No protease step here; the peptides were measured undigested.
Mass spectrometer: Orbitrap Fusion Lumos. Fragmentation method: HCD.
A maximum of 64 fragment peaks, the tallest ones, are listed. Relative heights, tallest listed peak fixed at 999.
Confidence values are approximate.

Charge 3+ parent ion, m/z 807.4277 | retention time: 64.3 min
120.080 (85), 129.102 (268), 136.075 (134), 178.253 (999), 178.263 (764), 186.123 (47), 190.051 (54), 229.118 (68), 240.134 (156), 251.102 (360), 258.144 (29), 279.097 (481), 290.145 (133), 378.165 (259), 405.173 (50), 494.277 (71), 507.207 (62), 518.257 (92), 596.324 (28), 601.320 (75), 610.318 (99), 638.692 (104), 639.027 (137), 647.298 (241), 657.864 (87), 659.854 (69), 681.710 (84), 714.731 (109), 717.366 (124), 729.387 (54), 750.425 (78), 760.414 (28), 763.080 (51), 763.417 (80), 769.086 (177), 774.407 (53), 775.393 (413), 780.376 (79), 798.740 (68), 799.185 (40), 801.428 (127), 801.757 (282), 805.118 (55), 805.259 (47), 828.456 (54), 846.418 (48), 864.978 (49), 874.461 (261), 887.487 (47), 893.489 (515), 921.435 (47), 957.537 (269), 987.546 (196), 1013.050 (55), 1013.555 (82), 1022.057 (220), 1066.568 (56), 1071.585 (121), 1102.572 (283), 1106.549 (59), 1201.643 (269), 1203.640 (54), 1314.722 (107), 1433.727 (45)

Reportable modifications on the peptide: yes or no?
No.

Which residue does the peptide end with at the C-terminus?
Residue: aspartate (D).

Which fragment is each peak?
* 893.49 = y16(2+)
* 279.10 = b2
* 775.39 = y6
* 251.10 = a2
* 1102.57 = y9
* 801.76 = precursor-NH3(3+)
* 957.54 = y17(2+)
* 1201.64 = y10
* 874.46 = y7
* 378.17 = b3
* 647.30 = y5
* 1022.06 = y18(2+)
* 987.55 = y8
* 769.09 = y20(3+)
* 240.13 = internal EK-H2O
* 136.08 = imm. Y
* 290.15 = y2
* 801.43 = precursor-H2O(3+)
* 717.37 = b13(2+)
* 1071.59 = y19(2+)
* 714.73 = y19(3+)
* 1314.72 = y11
* 610.32 = b11(2+)
* 518.26 = y4
* 657.86 = y11(2+)
* 681.71 = y18(3+)
* 1013.56 = y18-H2O(2+) isotope
* 750.43 = y13(2+)
* 601.32 = y10(2+)
* 494.28 = y8(2+)
* 659.85 = b12(2+)
* 229.12 = internal VE
* 507.21 = b4
* 1106.55 = b10
* 1013.05 = y18-H2O(2+)
* 405.17 = y3
* 864.98 = y15(2+)
* 186.12 = internal KG
* 887.49 = b16(2+)
* 921.44 = b8
* 1433.73 = b13
* 258.14 = internal EK

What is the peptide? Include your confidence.
DYVEKGTQGKIVDLVKELDRD (very strong, 99%)